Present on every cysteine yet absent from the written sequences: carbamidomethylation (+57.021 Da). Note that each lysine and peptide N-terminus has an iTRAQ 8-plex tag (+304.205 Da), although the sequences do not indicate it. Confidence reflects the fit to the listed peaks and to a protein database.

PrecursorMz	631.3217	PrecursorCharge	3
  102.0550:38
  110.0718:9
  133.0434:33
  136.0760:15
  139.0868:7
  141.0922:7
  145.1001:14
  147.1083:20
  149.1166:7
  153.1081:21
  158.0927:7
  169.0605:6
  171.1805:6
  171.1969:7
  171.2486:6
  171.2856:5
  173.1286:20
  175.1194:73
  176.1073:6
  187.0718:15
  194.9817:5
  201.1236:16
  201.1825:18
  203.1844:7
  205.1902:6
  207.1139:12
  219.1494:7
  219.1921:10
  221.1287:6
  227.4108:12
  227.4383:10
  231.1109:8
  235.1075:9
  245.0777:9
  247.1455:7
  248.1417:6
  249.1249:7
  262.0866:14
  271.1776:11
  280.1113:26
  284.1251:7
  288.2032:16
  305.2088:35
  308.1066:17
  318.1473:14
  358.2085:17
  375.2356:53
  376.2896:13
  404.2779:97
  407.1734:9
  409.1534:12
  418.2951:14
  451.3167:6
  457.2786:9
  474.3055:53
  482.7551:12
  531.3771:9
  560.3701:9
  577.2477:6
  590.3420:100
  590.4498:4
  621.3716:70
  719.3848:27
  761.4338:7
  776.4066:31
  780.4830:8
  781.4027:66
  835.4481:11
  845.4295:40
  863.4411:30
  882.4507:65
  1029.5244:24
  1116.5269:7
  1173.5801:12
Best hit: VADEGSFTCFVSIR, firm
Modifications: only the fixed ones; Elemental formula: C76[13C]7H130N21[15N]O26S; Matched intensity: 76%; Precursor neutral mass: 1890.943 Da; Stretches of unproven order: A2-D3
Annotated peaks: 175.1194 (y(1)) | 288.2032 (y(2)) | 375.2356 (y(3)) | 474.3055 (y(4)) | 621.3716 (y(5)) | 781.4027 (y(6)) | 882.4507 (y(7)) | 1029.5244 (y(8)) | 1173.5801 (y(10)) | 404.2779 (b(1)) | 590.3420 (b(3)) | 719.3848 (b(4)) | 776.4066 (b(5)) | 863.4411 (b(6)) | 158.0927 (y(1)-NH3) | 271.1776 (y(2)-NH3) | 358.2085 (y(3)-NH3) | 457.2786 (y(4)-NH3) | 845.4295 (b(6)-H2O) | 376.2896 (a(1)) | 835.4481 (a(6)) | 173.1286 (SI-CO internal) | 187.0718 (AD internal) | 201.1236 (SI internal) | 207.1139 (SF-CO internal) | 219.1494 (FV-CO internal) | 221.1287 (FT-CO internal) | 231.1109 (FT-H2O internal) | 235.1075 (SF internal) | 245.0777 (DE internal) | 247.1455 (FV internal) | 249.1249 (FT internal) | 262.0866 (TC internal) | 280.1113 (CF-CO internal) | 308.1066 (CF internal) | 407.1734 (CFV internal) | 409.1534 (FTC internal) | 102.0550 (imm E) | 133.0434 (imm C(cam))

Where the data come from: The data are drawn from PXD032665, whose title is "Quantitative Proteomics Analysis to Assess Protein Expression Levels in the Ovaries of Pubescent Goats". The biological material was derived from Capra hircus. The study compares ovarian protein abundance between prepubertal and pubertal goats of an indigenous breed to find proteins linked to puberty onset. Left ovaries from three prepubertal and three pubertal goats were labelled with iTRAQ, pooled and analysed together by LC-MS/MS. Ovarian proteins extracted, trypsin digested, iTRAQ labelled and pooled; Easy-nLC 1200 C18 nano-LC (60 min gradient) coupled to Orbitrap Exploris 480, nano-ESI positive, data-dependent acquisition with HCD. Experimental condition: strain: Anhui white goat; material: ovary; itraq mix: prepubertal and pubertal ovaries. The peptides result from digestion with trypsin.